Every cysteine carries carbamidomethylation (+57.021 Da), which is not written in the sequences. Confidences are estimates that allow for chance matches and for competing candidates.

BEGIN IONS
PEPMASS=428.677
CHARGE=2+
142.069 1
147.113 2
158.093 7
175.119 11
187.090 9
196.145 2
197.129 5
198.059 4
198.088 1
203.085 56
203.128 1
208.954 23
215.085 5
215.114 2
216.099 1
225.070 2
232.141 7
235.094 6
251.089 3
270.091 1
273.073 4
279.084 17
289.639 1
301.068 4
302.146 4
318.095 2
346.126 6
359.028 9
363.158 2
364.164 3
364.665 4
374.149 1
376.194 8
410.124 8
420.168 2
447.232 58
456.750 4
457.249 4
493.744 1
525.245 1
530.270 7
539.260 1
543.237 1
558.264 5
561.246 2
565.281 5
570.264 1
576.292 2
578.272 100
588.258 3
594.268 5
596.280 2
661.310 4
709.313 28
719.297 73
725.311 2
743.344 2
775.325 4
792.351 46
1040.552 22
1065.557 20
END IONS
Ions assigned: y1 = 175.119 | y2 = 232.141 | y4 = 447.232 | y5 = 578.272 | y5^2 = 289.639 | y6 = 709.313 | b2 = 279.084 | b3 = 410.124 | y1-NH3 = 158.093 | y2-NH3 = 215.114 | y3-NH3 = 302.146 | y5-NH3 = 561.246 | b2-CH4SO = 215.085 | b3-CH4SO = 346.126 | a2 = 251.089 | precursor-NH3^2 = 420.168
Candidate peptides: {"M(ox)MMQSGR": 0.55, "MM(ox)MQSGR": 0.40}
Too few site-determining ions to place the modification firmly.

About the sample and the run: Taxon: Mus musculus. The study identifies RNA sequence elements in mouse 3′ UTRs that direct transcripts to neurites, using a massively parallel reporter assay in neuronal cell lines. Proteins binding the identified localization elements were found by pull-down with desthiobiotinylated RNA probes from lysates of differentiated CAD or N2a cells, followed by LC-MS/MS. Experimental condition: material: RNA pull-down eluate from differentiated neuronal cell lysate; extract: desthiobiotinylated RNA affinity purification. The peptides result from digestion with trypsin. For these measurements the instrument was Q Exactive HF. Note that fragments of known charge are reported as if singly charged.